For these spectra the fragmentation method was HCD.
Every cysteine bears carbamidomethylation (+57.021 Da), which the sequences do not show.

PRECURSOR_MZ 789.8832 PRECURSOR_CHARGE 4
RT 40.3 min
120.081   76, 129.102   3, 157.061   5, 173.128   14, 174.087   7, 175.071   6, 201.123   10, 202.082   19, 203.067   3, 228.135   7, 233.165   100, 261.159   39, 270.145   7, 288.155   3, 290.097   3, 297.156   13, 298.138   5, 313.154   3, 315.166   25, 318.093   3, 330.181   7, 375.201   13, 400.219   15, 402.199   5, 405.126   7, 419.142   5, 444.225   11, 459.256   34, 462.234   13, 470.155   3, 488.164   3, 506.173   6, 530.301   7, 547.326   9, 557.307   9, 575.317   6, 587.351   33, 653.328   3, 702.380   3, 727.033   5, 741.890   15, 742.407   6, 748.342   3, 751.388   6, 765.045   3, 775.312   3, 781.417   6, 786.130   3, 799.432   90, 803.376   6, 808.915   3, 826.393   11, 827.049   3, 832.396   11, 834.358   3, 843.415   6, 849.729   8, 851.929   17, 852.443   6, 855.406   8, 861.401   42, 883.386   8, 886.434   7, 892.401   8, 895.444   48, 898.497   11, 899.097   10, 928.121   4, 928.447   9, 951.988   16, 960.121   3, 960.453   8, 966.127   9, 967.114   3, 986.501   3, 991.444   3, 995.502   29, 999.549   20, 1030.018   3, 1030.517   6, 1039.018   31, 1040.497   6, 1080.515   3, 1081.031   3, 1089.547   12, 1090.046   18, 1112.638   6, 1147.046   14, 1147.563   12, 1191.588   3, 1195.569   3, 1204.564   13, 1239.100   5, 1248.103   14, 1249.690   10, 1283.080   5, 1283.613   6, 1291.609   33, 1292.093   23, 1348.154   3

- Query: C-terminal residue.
  Lysine [K].

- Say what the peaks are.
  120.081 -> immonium F; 129.102 -> y1-H2O; 157.061 -> SS-H2O internal; 173.128 -> SL-CO internal; 174.087 -> NS-CO internal; 175.071 -> SS internal; 201.123 -> SL internal; 202.082 -> NS internal; 203.067 -> SD internal; 228.135 -> LN internal; 233.165 -> a2; 261.159 -> b2; 270.145 -> SLS-H2O internal; 288.155 -> SLS internal; 290.097 -> SSD internal; 297.156 -> LNS-H2O internal; 315.166 -> LNS internal; 318.093 -> SDD internal; 375.201 -> b3; 400.219 -> y8^2; 402.199 -> NSLS internal; 405.126 -> SSDD internal; 419.142 -> SDDT internal; 444.225 -> b4-H2O; 459.256 -> y5; 462.234 -> b4; 547.326 -> a5; 557.307 -> b5-H2O; 575.317 -> b5; 587.351 -> y6; 702.380 -> y7; 751.388 -> y14^2; 765.045 -> y22^3; 781.417 -> y8-H2O; 799.432 -> y8; 803.376 -> y23^3; 832.396 -> y24^3; 843.415 -> y16-NH3^2; 851.929 -> y16^2; 861.401 -> y25^3; 886.434 -> y17-H2O^2; 895.444 -> y17^2; 898.497 -> y9; 899.097 -> y26^3; 928.121 -> y27^3; 951.988 -> y18^2; 966.127 -> y28^3; 986.501 -> y19-H2O^2; 995.502 -> y19^2; 999.549 -> y10; 1030.018 -> y20-H2O^2; 1030.517 -> y20-NH3^2; 1039.018 -> y20^2; 1081.031 -> y21-NH3^2; 1089.547 -> y21^2; 1090.046 -> y21^2 13C; 1112.638 -> y11; 1147.046 -> y22^2; 1195.569 -> y23-H2O^2; 1204.564 -> y23^2; 1239.100 -> y24-H2O^2; 1248.103 -> y24^2; 1249.690 -> y12; 1283.080 -> y25-NH3^2; 1291.609 -> y25^2; 1348.154 -> y26^2

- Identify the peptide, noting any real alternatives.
  FLNSLSSDDTSSLSSNHDHLTVPDKPAGSK - 0.99

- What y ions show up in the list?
  y5, y6, y7, y8, y9, y10, y11, y12, y14, y16, y17, y18, y19, y20, y21, y22, y23, y24, y25, y26, y27 and y28.

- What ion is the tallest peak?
  That's a2 at m/z 233.165, in other words the first 2 residues (FL), charge 1+, minus CO.

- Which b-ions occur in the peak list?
  b2, b3, b4 and b5.

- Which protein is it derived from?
  Interactor protein for cytohesin exchange factors 1 (IPCEF1, Q8WWN9), residues 269 to 298; number of other genes with the same peptide: 1.